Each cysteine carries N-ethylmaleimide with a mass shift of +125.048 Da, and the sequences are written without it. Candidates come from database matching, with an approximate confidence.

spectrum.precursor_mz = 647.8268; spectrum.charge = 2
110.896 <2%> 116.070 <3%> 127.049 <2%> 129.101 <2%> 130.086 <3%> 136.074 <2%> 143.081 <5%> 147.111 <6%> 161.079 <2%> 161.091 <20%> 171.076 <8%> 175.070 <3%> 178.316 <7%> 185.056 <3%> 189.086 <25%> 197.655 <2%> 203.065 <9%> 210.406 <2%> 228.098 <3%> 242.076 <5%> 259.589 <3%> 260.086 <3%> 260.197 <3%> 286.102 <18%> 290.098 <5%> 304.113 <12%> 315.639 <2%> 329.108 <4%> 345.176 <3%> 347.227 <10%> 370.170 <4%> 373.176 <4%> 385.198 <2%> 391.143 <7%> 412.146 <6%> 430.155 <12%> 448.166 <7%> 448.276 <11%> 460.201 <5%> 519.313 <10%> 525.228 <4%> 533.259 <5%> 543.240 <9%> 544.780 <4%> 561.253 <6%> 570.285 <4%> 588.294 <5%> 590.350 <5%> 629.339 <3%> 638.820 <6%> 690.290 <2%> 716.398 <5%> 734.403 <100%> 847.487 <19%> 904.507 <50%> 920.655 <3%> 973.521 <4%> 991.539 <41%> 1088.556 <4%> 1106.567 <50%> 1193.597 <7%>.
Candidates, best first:
  TSDSGLSGAATSLK	near certain, 99%
Formula: C52H91N15O23; Calculated monoisotopic mass: 1293.6412 Da; Mass error: -1.7 ppm; Share of listed intensity explained: 88%; Bond coverage: 12 of 13; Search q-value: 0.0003; Measured neutral mass: 1293.639 Da; Order not fixed by the main ion series: S7-G8
Fragment matches: [(147.111, "y1"), (260.197, "y2"), (347.227, "y3"), (448.276, "y4"), (519.313, "y5"), (590.350, "y6"), (734.403, "y8"), (847.487, "y9"), (904.507, "y10"), (991.539, "y11"), (1106.567, "y12"), (1193.597, "y13"), (189.086, "b2"), (304.113, "b3"), (391.143, "b4"), (448.166, "b5"), (561.253, "b6"), (129.101, "y1-H2O"), (130.086, "y1-NH3"), (716.398, "y8-H2O"), (973.521, "y11-H2O"), (1088.556, "y12-H2O"), (544.780, "y12-H2O++"), (588.294, "y13-H2O++"), (171.076, "b2-H2O"), (286.102, "b3-H2O"), (430.155, "b5-H2O"), (543.240, "b6-H2O"), (161.091, "a2"), (533.259, "a6"), (638.820, "p-H2O++"), (143.081, "internal AA"), (175.070, "internal SD-CO"), (185.056, "internal SD-H2O"), (203.065, "internal SD"), (242.076, "internal DSG-H2O"), (260.086, "internal DSG"), (290.098, "internal SDS"), (345.176, "internal SGLS")]

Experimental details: Species listed for the study: Yarrowia lipolytica and Rhodotorula toruloides. Sample conditions: strain: IFO0880; material: cells; method: label-free data-dependent acquisition, Orbitrap Fusion Lumos. The digestion used trypsin. The fragmentation method was HCD.